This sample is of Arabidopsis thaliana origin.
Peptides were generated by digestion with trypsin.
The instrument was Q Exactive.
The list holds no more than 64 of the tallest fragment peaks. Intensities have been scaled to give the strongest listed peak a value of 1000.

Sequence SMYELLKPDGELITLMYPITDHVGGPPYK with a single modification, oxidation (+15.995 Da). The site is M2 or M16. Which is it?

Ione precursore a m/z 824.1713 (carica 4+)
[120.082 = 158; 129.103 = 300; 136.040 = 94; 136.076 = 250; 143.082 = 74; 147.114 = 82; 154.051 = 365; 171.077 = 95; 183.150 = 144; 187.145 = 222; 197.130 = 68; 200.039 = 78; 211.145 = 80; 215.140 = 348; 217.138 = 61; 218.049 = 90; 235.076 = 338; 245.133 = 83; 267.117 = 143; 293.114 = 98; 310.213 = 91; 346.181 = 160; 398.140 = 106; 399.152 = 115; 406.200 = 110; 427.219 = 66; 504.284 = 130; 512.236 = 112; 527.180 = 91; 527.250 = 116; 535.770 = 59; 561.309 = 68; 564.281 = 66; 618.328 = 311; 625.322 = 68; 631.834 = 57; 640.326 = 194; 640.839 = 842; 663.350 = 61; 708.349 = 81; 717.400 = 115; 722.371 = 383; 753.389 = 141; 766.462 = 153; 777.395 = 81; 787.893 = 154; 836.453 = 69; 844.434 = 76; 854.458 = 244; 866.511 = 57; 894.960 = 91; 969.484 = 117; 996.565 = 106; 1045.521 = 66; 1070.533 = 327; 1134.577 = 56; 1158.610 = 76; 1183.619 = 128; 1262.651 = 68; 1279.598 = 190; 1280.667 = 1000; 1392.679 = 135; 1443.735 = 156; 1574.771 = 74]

The fragment evidence, b2 at 235.076, y14++ at 787.893 and b11 at 1279.598, agrees with M2 but not with M16. The position is M2, as in SM[+15.9949]YELLKPDGELITLMYPITDHVGGPPYK.

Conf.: 0.99
Peaks accounted for:
m/z 129.103: y1-H2O
m/z 136.076: immonium Y
m/z 147.114: y1
m/z 171.077: b2-CH4SO
m/z 183.150: int(PI-CO)
m/z 187.145: int(IT-CO)
m/z 197.130: int(IT-H2O)
m/z 211.145: int(PI)
m/z 215.140: int(IT)
m/z 217.138: int(LM-CO)
m/z 235.076: b2
m/z 245.133: int(LM)
m/z 293.114: int(YE)
m/z 346.181: int(TLM)
m/z 398.140: b3
m/z 399.152: int(PDGE)
m/z 406.200: int(YEL)
m/z 427.219: int(PITD)
m/z 504.284: y4
m/z 512.236: int(PDGEL)
m/z 527.180: b4
m/z 535.770: y10++
m/z 561.309: y5
m/z 564.281: int(PITDH)
m/z 618.328: y6
m/z 625.322: int(PDGELI)
m/z 631.834: y12-H2O++
m/z 640.839: y12++
m/z 663.350: int(PITDHV)
m/z 717.400: y7
m/z 722.371: y13++
m/z 753.389: b13++
m/z 787.893: y14++
m/z 844.434: y15++
m/z 854.458: y8
m/z 894.960: y16++
m/z 969.484: y9
m/z 1070.533: y10
m/z 1183.619: y11
m/z 1262.651: y12-H2O
m/z 1279.598: b11
m/z 1280.667: y12
m/z 1392.679: b12
m/z 1443.735: y13
m/z 1574.771: y14